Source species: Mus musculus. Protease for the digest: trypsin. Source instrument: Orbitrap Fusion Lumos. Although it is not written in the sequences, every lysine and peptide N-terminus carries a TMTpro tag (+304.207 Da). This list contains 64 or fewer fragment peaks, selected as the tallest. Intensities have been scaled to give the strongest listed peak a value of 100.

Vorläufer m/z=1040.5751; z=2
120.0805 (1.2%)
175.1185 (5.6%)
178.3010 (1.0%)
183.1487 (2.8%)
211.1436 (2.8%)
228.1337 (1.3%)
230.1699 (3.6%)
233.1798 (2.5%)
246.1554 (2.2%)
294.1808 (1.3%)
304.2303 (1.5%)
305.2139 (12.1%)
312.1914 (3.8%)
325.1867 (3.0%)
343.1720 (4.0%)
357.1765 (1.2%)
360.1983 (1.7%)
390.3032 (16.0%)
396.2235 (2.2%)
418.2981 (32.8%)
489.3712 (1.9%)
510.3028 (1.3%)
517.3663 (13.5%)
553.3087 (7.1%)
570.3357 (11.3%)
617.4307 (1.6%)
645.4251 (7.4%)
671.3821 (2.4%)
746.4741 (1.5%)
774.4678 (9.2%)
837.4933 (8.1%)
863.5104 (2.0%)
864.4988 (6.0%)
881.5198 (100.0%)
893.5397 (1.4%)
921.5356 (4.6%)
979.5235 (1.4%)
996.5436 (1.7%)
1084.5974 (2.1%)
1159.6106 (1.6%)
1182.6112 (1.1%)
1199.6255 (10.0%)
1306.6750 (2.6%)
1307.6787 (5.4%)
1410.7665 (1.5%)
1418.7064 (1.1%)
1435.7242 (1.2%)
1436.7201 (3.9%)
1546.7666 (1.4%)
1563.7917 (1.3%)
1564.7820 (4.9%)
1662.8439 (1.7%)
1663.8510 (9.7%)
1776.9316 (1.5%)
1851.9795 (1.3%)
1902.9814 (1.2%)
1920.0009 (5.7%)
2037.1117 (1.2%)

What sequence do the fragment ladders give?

The precursor at m/z 1040.5751, charge 2+, has a neutral mass of 2079.136 Da.

y ions, from the C-terminus, starting at water plus a proton (19.018):
y1 175.1185: +156.1007 = R
y2 246.1554: +71.0369 = A
y3 360.1983: +114.0429 = N
y5 570.3357: +210.1374 = tentatively L/I + P, order unknown
y6 671.3821: +101.0464 = T
y8 881.5198: +210.1377 = tentatively L/I + P, order unknown
y9 996.5436: +115.0238 = D
y10 1159.6106: +163.0670 = Y
y11 1306.6750: +147.0644 = F
y12 1435.7242: +129.0492 = E
y13 1563.7917: +128.0675 = Q
y14 1662.8439: +99.0522 = V
Taking the last y ion from MH+ leaves 417.30 = L/I with the terminal +304.21

b ladder as read from the N-terminus, with a proton (1.007) as the base:
b1 418.2981: +417.2908 = L/I with the terminal +304.21
b2 517.3663: +99.0682 = V
b3 645.4251: +128.0588 = Q
b4 774.4678: +129.0427 = E
b5 921.5356: +147.0678 = F
b6 1084.5974: +163.0618 = Y
b7 1199.6255: +115.0281 = D

Together the steps give LVQEFYD[210.1377]T[210.1374]NAR, with each open stretch written as its mass. L = Leu or Ile.

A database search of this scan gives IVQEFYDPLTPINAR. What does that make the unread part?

PL weighs 210.137, for the gap of 210.1377.
PI weighs 210.137, for the gap of 210.1374.
The peptide's calculated mass is 2079.133 Da.

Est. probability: 99%
Labelled peaks: 120.0805: Imm-F, 175.1185: y1+, 183.1487: internal-PL-CO, 211.1436: internal-PL, 228.1337: internal-VQ, 246.1554: y2+, 294.1808: internal-PLT-H2O, 305.2139: intact tag, 312.1914: internal-PLT, 325.1867: internal-PIN, 343.1720: y3-NH3+, 357.1765: internal-VQE, 360.1983: y3+, 390.3032: a1+, 396.2235: internal-PINA, 418.2981: b1+, 489.3712: a2+, 517.3663: b2+, 553.3087: y5-NH3+, 570.3357: y5+, 617.4307: a3+, 645.4251: b3+, 671.3821: y6+, 746.4741: a4+, 774.4678: b4+, 863.5104: y8-H2O+, 864.4988: y8-NH3+, 881.5198: y8+, 893.5397: a5+, 921.5356: b5+, 979.5235: y9-NH3+, 996.5436: y9+, 1084.5974: b6+, 1159.6106: y10+, 1199.6255: b7+, 1306.6750: y11+, 1435.7242: y12+, 1563.7917: y13+, 1662.8439: y14+